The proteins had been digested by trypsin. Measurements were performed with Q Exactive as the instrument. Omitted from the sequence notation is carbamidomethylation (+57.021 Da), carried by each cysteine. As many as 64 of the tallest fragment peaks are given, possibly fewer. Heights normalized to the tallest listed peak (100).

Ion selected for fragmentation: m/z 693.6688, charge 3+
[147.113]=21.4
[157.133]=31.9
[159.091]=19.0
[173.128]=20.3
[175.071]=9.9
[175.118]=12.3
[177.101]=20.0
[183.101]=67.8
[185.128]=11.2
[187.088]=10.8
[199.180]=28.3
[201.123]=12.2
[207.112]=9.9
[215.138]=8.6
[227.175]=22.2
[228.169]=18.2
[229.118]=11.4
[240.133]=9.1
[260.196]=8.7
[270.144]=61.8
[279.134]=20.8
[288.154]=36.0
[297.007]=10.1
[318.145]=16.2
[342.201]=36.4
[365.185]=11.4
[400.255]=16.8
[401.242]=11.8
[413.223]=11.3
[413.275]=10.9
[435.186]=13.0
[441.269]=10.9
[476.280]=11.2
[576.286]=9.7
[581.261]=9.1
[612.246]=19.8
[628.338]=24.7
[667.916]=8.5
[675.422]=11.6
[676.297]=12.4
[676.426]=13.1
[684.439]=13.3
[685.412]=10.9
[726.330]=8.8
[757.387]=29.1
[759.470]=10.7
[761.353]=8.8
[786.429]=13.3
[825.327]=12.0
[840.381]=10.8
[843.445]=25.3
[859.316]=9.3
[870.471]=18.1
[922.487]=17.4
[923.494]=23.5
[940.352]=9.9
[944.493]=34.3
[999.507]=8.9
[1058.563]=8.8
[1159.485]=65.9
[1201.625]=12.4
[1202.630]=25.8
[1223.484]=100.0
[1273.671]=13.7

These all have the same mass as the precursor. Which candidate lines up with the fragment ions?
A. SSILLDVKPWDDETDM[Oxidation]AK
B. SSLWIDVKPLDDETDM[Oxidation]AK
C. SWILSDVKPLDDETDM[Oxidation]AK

It is A, SSILLDVKPWDDETDM[Oxidation]AK.

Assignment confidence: 99%
Annotated peaks: 147.113 (y1), 159.091 (immonium W), 175.071 (b2), 201.123 (y2-NH3), 270.144 (b3-H2O), 288.154 (b3), 342.201 (internal LLD), 365.185 (y3), 401.242 (b4), 441.269 (internal LLDV), 581.261 (y5), 612.246 (y10++), 676.297 (y11++), 825.327 (y7), 940.352 (y8), 1159.485 (y10-CH4SO), 1223.484 (y10)